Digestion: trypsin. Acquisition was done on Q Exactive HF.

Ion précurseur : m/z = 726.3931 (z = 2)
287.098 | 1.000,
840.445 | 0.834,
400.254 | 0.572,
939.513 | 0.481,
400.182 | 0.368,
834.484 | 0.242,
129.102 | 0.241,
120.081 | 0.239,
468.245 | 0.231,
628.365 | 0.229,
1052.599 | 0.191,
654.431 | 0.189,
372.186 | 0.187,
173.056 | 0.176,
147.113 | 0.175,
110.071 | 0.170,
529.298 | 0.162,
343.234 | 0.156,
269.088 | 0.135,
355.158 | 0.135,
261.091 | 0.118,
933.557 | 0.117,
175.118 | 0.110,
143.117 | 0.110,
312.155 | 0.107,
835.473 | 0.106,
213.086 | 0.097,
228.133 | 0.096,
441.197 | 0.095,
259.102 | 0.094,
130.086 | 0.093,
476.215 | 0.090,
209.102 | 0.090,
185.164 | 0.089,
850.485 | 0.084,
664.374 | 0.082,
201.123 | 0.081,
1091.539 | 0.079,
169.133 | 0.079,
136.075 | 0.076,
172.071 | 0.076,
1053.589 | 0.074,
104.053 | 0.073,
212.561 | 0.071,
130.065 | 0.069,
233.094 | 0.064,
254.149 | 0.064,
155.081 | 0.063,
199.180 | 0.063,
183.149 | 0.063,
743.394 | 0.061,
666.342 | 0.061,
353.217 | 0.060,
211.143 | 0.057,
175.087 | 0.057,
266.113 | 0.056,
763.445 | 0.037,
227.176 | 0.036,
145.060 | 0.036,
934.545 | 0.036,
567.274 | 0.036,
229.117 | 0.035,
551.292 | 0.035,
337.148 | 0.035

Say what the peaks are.
147.113 = y1 +K; 343.234 = y3 +PV; 400.254 = y4 +G; 529.298 = y5 +E; 628.365 = y6 +V; 743.394 = y7 +D; 840.445 = y8 +P; 939.513 = y9 +V; 1052.599 = y10 +I; 173.056 = b2 +DG; 287.098 = b3 +N; 400.182 = b4 +L; 129.102 = y1-H2O; 130.086 = y1-NH3; 269.088 = b3-H2O; 1091.539 = b11-H2O; 145.060 = a2; 259.102 = a3; 372.186 = a4; 155.081 = internal GP; 172.071 = internal GN; 199.180 = internal LI-CO; 201.123 = internal VE-CO; 213.086 = internal PD; 227.176 = internal LI; 228.133 = internal NL; 229.117 = internal VE; 254.149 = internal GPV; 312.155 = internal VPD; 441.197 = internal PDVE

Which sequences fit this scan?
DGNLIVPDVEGPVK
Confidence: confident
Alternatives: n/a
Probably mixed in: MEEQVAVIFAGTR/2 at m/z 725.87, with 175.118 = y1; 261.091 = b2; 551.292 = y5; 664.374 = y6; 763.445 = y7; 834.484 = y8; 933.557 = y9